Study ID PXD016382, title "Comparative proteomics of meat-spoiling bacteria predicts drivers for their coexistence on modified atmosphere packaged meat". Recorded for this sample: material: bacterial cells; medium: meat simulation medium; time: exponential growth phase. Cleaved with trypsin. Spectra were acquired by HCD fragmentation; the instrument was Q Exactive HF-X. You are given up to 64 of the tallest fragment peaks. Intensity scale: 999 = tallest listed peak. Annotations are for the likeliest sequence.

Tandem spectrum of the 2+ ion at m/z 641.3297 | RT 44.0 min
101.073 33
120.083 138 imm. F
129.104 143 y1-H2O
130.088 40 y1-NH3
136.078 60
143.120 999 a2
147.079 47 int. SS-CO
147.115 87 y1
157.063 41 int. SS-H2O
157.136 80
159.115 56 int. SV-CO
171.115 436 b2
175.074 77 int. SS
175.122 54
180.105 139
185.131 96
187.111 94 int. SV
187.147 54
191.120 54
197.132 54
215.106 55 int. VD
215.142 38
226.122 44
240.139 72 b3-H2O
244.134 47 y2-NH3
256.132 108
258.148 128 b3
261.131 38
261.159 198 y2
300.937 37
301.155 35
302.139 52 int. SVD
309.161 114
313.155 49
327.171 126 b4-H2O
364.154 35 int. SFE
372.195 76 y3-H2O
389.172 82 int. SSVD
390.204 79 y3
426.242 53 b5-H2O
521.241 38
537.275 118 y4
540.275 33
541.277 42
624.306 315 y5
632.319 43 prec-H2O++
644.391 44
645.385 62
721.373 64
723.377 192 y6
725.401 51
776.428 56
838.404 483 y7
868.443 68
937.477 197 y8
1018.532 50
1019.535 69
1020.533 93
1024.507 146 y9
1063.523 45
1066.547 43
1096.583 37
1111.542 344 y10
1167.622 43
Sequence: GISSVDVSFENK 99%
Modifications: none
Chemical formula: C55H88N14O21
Matched intensity: 72%
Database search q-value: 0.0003
Measured neutral mass: 1280.645 Da